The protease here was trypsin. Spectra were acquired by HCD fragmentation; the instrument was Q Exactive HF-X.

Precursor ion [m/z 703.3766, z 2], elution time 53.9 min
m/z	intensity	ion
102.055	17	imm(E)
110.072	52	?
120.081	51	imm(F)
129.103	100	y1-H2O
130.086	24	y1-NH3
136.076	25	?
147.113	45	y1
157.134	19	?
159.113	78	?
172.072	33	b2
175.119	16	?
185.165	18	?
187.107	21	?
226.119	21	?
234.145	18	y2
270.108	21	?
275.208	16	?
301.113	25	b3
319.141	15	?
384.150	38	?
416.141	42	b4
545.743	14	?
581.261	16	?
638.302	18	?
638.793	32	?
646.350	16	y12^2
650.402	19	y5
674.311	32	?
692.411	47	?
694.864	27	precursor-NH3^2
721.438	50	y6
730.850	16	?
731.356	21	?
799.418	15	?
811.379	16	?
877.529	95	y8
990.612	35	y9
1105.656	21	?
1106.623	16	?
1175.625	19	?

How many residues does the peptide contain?
The peptide has 13 residues.

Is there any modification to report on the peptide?
No reportable modification.

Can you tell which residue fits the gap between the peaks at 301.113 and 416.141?
The residue matching the gap of 115.028 is aspartate (D), residue mass 115.027.

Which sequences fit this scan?
NGEDLGVAFRISK (0.99)

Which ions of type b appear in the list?
b2, b3 and b4.

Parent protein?
Heterogeneous nuclear ribonucleoprotein U-like protein 2 (Hnrnpul2, Q00PI9), residues 377 to 389.

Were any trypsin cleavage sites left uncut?
1, located after R10.

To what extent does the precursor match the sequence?
+1.8 ppm, based on a calculated m/z of 703.3753.